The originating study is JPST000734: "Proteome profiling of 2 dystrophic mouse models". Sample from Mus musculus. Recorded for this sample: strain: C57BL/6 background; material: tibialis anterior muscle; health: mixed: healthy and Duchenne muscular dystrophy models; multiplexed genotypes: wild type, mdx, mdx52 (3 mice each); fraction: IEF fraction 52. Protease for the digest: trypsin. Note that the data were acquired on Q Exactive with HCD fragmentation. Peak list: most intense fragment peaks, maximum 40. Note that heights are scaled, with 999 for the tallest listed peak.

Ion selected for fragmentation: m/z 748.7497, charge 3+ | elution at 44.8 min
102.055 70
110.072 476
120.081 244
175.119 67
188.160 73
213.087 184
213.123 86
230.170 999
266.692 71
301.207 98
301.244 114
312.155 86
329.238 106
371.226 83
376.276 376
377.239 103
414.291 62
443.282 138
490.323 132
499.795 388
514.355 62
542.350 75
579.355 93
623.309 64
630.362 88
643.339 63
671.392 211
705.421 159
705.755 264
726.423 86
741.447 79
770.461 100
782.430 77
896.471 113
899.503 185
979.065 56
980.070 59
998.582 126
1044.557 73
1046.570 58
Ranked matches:
1. (tmt)-VNVEVEFAEPE(me)PERK(tmt) 70%
2. (tmt)-VNVEVEFAEPEPE(me)RK(tmt) 20%
These differ only in where the modification sits.
Source protein: Titin (Ttn, A2ASS6)
Location: 1651-1665
Taxon: Mus musculus
Precursor neutral mass: 2243.227 Da
Identified fragments (best match): Imm-E 102.055; Imm-F 120.081; tag ion 230.170; y2(2+) 266.692; a1 301.244; b1 329.238; y4-17(2+) 371.226; y1 376.276; b2 443.282; y6(2+) 499.795; a3 514.355; b3 542.350; b4 671.392; y4-17 741.447; b5 770.461; b6 899.503; y6 998.582; b7 1046.570